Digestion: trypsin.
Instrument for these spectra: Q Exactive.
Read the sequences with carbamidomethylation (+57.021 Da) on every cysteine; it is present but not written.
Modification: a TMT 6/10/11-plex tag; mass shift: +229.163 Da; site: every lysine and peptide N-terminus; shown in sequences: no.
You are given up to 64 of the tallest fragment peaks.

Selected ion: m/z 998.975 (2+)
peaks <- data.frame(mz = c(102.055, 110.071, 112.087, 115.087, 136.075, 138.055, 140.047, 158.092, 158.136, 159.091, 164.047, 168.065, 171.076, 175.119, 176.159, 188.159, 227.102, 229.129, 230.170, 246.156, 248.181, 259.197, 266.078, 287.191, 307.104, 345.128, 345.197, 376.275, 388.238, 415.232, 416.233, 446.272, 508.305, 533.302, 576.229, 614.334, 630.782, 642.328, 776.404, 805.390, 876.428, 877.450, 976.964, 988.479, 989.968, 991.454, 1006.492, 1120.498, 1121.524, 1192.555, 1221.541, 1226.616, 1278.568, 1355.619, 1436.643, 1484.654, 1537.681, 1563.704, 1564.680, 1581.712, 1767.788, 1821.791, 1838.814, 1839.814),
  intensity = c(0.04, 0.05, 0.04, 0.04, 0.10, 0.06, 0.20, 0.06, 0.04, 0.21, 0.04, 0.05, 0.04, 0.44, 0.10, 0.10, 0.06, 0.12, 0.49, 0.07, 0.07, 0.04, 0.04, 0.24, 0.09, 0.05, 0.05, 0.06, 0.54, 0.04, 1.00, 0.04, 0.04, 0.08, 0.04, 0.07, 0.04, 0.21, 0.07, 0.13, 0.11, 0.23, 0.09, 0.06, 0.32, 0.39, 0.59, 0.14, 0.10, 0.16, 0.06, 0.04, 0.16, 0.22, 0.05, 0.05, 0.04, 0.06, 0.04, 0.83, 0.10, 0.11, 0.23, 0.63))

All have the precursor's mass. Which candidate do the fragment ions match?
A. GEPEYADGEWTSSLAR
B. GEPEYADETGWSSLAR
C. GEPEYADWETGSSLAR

The answer is B, GEPEYADETGWSSLAR.

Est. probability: 0.99
Fragment matches: 102.06 [imm(E)]; 112.09 [imm(R-NH3)]; 136.08 [imm(Y)]; 158.09 [y1-NH3]; 159.09 [imm(W)]; 175.12 [y1]; 227.10 [EP internal]; 229.13 [y2-NH3]; 230.17 [tag ion]; 246.16 [y2]; 259.20 [a1]; 287.19 [b1]; 388.24 [a2]; 416.23 [b2]; 446.27 [y4]; 533.30 [y5]; 576.23 [PEYAD internal]; 614.33 [a4]; 642.33 [b4]; 776.40 [y7]; 805.39 [b5]; 876.43 [b6]; 877.45 [y8]; 988.48 [y9-H2O]; 989.97 [precursor-H2O²⁺]; 991.45 [b7]; 1006.49 [y9]; 1120.50 [b8]; 1121.52 [y10]; 1192.56 [y11]; 1221.54 [b9]; 1278.57 [b10]; 1355.62 [y12]; 1484.65 [y13]; 1563.70 [y14-H2O]; 1564.68 [y14-NH3]; 1581.71 [y14]